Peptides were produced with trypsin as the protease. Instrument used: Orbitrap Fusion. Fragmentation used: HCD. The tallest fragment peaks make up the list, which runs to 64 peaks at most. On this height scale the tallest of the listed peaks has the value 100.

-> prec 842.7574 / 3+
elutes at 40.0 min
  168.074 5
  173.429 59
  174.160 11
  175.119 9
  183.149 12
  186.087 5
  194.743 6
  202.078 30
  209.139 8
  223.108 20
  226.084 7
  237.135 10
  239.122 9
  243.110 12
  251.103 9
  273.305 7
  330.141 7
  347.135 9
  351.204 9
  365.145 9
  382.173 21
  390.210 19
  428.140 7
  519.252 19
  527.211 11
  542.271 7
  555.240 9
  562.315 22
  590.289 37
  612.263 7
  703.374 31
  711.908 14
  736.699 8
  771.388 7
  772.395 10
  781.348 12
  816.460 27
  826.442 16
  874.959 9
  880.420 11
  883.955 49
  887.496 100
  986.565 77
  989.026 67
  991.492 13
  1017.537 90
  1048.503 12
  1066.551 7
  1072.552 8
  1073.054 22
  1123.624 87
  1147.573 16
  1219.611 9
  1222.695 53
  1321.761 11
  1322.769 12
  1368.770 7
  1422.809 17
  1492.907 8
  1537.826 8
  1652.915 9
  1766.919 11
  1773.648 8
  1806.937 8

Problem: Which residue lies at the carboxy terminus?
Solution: Arginine, R.

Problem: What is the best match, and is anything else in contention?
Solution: YSNQGPIDNDTVVHVALIAESQR 0.99

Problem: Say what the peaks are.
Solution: 175.119 y1, 186.087 int. QG, 209.139 int. VH-CO, 223.108 a2, 237.135 int. VH, 243.110 int. NQ, 251.103 b2, 330.141 int. SNQ, 347.135 b3-H2O, 365.145 b3, 390.210 y3, 519.252 y4, 555.240 int. PIDND, 562.315 y10^2, 590.289 y5, 703.374 y6, 711.908 y13^2, 816.460 y7, 826.442 y15^2, 874.959 y16-H2O^2, 883.955 y16^2, 887.496 y8, 986.565 y9, 989.026 y18^2, 1017.537 y19^2, 1072.552 y20-H2O^2, 1073.054 y20-NH3^2, 1123.624 y10, 1222.695 y11, 1321.761 y12, 1322.769 y12 iso1, 1422.809 y13, 1537.826 y14, 1766.919 y16

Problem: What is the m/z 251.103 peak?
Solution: Peak m/z 251.103 -> b2: the first 2 residues (YS), charge 1+.

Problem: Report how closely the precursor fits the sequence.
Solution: -0.3 ppm, based on a calculated m/z of 842.7576.